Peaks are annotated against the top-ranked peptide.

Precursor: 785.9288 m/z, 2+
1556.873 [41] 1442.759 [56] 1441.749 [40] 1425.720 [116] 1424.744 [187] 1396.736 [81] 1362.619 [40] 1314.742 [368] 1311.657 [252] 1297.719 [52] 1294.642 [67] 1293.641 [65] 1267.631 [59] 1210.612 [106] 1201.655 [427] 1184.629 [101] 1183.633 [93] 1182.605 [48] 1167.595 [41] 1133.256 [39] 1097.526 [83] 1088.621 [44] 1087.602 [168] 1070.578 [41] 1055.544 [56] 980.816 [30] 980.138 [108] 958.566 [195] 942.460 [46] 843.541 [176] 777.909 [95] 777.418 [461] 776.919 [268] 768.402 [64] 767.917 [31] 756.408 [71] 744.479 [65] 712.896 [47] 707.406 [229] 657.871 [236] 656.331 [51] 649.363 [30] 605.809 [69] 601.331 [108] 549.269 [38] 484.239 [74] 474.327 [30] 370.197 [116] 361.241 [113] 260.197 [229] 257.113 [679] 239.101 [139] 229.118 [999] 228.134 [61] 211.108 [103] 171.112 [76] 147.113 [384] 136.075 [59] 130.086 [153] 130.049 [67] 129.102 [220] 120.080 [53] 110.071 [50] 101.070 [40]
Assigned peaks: y1-18 at 129.102, a1 at 130.049, y1-17 at 130.086, y1 at 147.113, internal-LN at 228.134, a2 at 229.118, b2-18 at 239.101, b2 at 257.113, y2 at 260.197, y3 at 361.241, b3 at 370.197, y4 at 474.327, b4 at 484.239, b9(2+) at 549.269, y10(2+) at 601.331, b10(2+) at 605.809, y11-17(2+) at 649.363, b11(2+) at 656.331, y11(2+) at 657.871, y12(2+) at 707.406, y6 at 744.479, precursor-18(2+) at 776.919, precursor-17(2+) at 777.418, y7 at 843.541, y8 at 958.566, y9-17 at 1070.578, y9 at 1087.602, b9 at 1097.526, a10 at 1182.605, y10-18 at 1183.633, y10-17 at 1184.629, y10 at 1201.655, b10 at 1210.612, b11-18 at 1293.641, b11-17 at 1294.642, y11-17 at 1297.719, b11 at 1311.657, y11 at 1314.742, a12 at 1396.736, b12 at 1424.744
Proposed sequence: [Acetyl]-DVLNEDVRNLTLK (0.99)
Theoretical neutral mass: 1569.8362 Da
Precursor mass error: +4.3 ppm
Bond coverage: 11 of 12
Taxon: Homo sapiens
Order not shown by the fragments: R8-N9

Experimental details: Derived from Homo sapiens. Protease used: trypsin. The spectra were recorded with HCD fragmentation.